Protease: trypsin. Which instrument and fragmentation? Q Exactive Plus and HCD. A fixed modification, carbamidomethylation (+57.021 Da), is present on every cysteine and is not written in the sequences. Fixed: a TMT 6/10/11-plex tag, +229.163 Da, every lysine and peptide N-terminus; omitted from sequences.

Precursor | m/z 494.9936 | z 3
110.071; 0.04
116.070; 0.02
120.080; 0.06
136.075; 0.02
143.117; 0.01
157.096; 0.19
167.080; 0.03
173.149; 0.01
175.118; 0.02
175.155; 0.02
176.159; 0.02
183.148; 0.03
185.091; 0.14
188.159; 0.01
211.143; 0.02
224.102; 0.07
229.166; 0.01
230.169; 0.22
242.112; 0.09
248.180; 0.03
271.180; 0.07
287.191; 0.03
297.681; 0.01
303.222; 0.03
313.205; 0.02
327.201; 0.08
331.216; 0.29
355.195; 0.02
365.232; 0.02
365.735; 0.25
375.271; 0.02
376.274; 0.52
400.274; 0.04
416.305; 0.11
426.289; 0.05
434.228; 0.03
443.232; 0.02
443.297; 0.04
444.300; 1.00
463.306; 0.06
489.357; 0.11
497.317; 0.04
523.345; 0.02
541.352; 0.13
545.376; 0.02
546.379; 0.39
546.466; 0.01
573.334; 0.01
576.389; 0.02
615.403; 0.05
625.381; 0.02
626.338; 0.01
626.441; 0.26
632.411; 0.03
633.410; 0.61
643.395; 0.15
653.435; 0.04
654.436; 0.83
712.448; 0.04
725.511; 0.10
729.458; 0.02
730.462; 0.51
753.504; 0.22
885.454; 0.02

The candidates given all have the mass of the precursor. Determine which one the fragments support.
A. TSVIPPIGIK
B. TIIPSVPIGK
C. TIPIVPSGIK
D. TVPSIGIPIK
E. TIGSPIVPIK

C
Number of matched b and y ions: 4 for A, 5 for B, 11 for C, 3 for D and 4 for E.

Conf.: 99%
Interpreted peaks:
int(PS-CO) 157.096
int(PS-H2O) 167.080
int(IP-CO) 183.148
int(PS) 185.091
int(IP) 211.143
int(PSG-H2O) 224.102
tag ion 230.169
int(PSG) 242.112
a1 303.222
b1 331.216
int(PSGI) 355.195
y5++ 365.735
y1 376.274
a2 416.305
b2-H2O 426.289
b2 444.300
y2 489.357
b3-H2O 523.345
b3 541.352
y3 546.379
y4-H2O 615.403
a4 626.441
y4 633.410
b4 654.436
y5-H2O 712.448
a5 725.511
y5 730.462
b5 753.504